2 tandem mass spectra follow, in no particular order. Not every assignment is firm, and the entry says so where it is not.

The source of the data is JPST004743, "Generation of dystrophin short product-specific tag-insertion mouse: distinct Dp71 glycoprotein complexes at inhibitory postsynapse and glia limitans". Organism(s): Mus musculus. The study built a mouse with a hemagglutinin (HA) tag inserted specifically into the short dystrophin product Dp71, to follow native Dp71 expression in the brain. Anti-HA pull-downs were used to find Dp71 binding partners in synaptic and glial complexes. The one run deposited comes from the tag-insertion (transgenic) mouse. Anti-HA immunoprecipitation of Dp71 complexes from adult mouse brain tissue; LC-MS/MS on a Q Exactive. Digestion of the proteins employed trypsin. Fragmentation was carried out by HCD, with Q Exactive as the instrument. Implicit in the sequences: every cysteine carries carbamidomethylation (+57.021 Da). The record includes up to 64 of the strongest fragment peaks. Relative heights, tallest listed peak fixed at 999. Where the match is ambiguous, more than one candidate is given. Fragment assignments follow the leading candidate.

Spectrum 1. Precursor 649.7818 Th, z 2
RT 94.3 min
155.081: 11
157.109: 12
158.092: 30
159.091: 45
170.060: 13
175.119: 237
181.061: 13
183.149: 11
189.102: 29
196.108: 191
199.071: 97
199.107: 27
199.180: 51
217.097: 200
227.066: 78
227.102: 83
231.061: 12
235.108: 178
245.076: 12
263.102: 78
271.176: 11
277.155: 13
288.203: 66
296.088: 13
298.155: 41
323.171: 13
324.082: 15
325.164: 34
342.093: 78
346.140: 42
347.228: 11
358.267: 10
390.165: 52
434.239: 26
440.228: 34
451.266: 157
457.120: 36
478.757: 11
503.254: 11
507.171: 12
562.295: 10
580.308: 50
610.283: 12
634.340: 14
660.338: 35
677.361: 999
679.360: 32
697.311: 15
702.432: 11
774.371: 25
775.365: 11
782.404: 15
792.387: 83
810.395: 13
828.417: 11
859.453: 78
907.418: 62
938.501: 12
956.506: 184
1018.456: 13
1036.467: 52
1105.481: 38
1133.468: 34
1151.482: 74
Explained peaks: 157.109 is y1-H2O | 158.092 is y1-NH3 | 175.119 is y1 | 199.107 is internal PE-CO | 227.066 is internal S(fo)E-H2O | 227.102 is internal PE | 231.061 is internal DD | 235.108 is a2 | 245.076 is internal S(fo)E | 263.102 is b2 | 271.176 is y2-NH3 | 277.155 is internal YL | 288.203 is y2 | 390.165 is internal PEY | 434.239 is y3-NH3 | 451.266 is y3 | 507.171 is b4 | 562.295 is y4-H2O | 580.308 is y4 | 660.338 is y5-NH3 | 677.361 is y5 | 774.371 is y6-H2O | 775.365 is y6-NH3 | 792.387 is y6 | 907.418 is y7 | 1036.467 is y8 | 1133.468 is y9-H2O | 1151.482 is y9
Candidates:
1. FS(fo)EDDPEYLR	leaning
2. (fo)-FSEDDPEYLR	doubtful
The fragments leave the site open.
From protein: Beta-adducin (Add2, Q9QYB8)
Taxon: Mus musculus

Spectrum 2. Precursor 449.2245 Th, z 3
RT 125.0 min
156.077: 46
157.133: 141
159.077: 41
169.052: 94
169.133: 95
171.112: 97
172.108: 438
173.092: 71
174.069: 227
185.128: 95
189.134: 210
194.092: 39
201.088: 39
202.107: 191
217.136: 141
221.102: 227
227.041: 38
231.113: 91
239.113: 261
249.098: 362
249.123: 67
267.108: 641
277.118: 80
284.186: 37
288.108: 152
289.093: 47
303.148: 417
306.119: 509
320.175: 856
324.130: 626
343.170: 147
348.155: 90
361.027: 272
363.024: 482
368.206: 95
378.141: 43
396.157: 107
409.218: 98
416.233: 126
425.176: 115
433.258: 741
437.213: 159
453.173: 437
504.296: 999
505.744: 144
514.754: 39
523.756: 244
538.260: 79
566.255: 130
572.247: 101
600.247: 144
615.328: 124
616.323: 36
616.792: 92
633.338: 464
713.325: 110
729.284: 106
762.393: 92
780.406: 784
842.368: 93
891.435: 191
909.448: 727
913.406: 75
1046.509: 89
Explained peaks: 157.133 is internal AL-CO | 171.112 is b2 | 172.108 is y1-NH3 | 173.092 is internal EA-CO | 185.128 is internal AL | 189.134 is y1 | 201.088 is internal EA | 239.113 is internal EH-CO | 249.098 is internal EH-H2O | 249.123 is internal EF-CO | 267.108 is internal EH | 277.118 is internal EF | 303.148 is y2-NH3 | 306.119 is internal GEH-H2O | 320.175 is y2 | 324.130 is internal GEH | 348.155 is internal FEA | 409.218 is a4 | 416.233 is y3-NH3 | 433.258 is y3 | 437.213 is b4 | 453.173 is internal GEHE | 504.296 is y4 | 514.754 is y8-H2O 2+ | 523.756 is y8 2+ | 538.260 is a5 | 566.255 is b5 | 615.328 is y5-H2O | 616.792 is y10 2+ | 633.338 is y5 | 713.325 is b6 | 762.393 is y6-H2O | 780.406 is y6 | 842.368 is b7 | 891.435 is y7-H2O | 909.448 is y7 | 913.406 is b8 | 1046.509 is y8
Candidates:
1. LGEHEFEALMR(me)	fairly confident
Formula: C59H92N16O18S
From protein: Beta-adducin (Add2, Q9QYB8)
Taxon: Mus musculus